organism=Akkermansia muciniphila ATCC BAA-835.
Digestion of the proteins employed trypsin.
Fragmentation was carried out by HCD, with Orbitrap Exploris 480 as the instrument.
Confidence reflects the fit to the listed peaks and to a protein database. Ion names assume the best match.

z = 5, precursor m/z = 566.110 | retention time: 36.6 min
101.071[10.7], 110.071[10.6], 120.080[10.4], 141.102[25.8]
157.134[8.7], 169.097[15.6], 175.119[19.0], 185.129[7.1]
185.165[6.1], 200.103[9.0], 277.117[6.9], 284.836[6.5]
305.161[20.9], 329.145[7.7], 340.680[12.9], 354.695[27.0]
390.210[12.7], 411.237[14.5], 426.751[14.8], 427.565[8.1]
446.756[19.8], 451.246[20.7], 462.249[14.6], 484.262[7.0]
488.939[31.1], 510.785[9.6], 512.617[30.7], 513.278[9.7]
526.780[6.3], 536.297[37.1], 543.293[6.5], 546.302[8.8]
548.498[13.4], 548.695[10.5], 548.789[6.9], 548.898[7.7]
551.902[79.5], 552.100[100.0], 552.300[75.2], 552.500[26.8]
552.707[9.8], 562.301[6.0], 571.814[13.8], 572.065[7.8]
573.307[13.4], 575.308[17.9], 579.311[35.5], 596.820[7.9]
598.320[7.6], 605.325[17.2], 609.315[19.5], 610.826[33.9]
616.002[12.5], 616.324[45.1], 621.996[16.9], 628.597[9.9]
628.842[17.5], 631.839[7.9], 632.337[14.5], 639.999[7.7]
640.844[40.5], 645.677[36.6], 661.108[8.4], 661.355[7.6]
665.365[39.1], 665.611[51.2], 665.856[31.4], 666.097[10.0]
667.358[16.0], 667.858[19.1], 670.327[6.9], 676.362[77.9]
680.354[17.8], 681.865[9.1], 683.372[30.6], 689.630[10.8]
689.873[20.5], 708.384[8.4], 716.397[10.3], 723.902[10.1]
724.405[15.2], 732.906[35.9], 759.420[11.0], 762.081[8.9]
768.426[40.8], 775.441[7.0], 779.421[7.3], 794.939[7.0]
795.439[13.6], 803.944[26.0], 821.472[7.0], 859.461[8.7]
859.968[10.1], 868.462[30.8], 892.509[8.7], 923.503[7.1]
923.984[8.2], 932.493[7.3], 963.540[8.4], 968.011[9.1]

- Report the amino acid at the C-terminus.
  R (arginine).

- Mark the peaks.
  175.119: y1+ +R; 426.751: y6++; 284.836: y6+++; 484.262: y7++ +D; 548.789: y8++ +E; 605.325: y9++ +L; 640.844: y10++ +A; 427.565: y10+++; 676.362: y11++ +A; 451.246: y11+++; 732.906: y12++ +L; 488.939: y12+++; 768.426: y13++ +A; 512.617: y13+++; 803.944: y14++ +A; 536.297: y14+++; 868.462: y15++ +E; 579.311: y15+++; 932.493: y16++ +Q; 621.996: y16+++; 968.011: y17++ +A; 645.677: y17+++; 683.372: y18+++ +L; 716.397: y19+++ +V; 762.081: y20+++ +H; 551.902: y24^5; 169.097: b2+ +AP; 543.293: b5+ +FNL; 680.354: b6+ +H; 340.680: b6++; 779.421: b7+ +V; 390.210: b7++; 892.509: b8+ +L; 446.756: b8++; 963.540: b9+ +A; 546.302: b10++ +Q; 610.826: b11++ +E; 681.865: b13++ +AA; 631.839: y10-H2O++; 632.337: y10-NH3++; 667.358: y11-H2O++; 723.902: y12-H2O++; 759.420: y13-H2O++; 794.939: y14-H2O++; 859.461: y15-H2O++; 923.984: y16-NH3++; 141.102: a2+; 157.134: int LA-CO; 185.129: int LA; 200.103: int AQ; 329.145: int AQE; 609.315: int PFNLH; 708.384: int PFNLHV; 101.071: immonium Q; 110.071: immonium H; 120.080: immonium F; 552.100: y24^5 iso1; 552.300: y24^5 iso2; 552.500: y24^5 iso3; 667.858: y11-H2O++ iso1; 724.405: y12-H2O++ iso1; 859.968: y15-H2O++ iso1

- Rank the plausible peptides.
  APFNLHVLAQEAALAALEDREHVRR (confidence 0.99)